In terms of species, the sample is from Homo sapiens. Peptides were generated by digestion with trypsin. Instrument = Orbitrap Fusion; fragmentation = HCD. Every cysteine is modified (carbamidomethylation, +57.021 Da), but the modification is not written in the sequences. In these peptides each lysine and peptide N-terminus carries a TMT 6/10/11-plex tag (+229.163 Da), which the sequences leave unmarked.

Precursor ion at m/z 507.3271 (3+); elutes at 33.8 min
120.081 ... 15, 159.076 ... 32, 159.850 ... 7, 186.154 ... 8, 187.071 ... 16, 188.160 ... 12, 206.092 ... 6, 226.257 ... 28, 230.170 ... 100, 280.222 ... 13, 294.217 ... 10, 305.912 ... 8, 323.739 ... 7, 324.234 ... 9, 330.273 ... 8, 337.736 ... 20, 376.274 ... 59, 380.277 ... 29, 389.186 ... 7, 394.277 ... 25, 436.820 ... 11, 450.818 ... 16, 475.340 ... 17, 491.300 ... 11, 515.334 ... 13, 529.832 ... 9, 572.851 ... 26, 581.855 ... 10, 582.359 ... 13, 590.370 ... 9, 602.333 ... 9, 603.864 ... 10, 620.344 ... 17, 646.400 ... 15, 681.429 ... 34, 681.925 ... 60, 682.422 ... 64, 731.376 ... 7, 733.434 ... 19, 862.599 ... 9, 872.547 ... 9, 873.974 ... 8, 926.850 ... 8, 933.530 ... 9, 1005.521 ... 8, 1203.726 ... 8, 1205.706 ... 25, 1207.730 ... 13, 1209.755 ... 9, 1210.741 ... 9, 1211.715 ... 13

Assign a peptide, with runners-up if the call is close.
KSLIEDK
Confidence: firm

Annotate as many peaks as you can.
230.170	intact tag
294.217	b1++
337.736	b2++
376.274	y1
394.277	b3++
450.818	b4++
491.300	y2
515.334	b5++
572.851	b6++
602.333	y3-H2O
620.344	y3
733.434	y4
933.530	y6

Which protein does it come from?
Importin-8 (IPO8, O15397), residues 504 to 510.

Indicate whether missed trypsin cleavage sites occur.
1: after K1.

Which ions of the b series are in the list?
b1, b2, b3, b4, b5 and b6.

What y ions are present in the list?
y1, y2, y3, y4 and y6.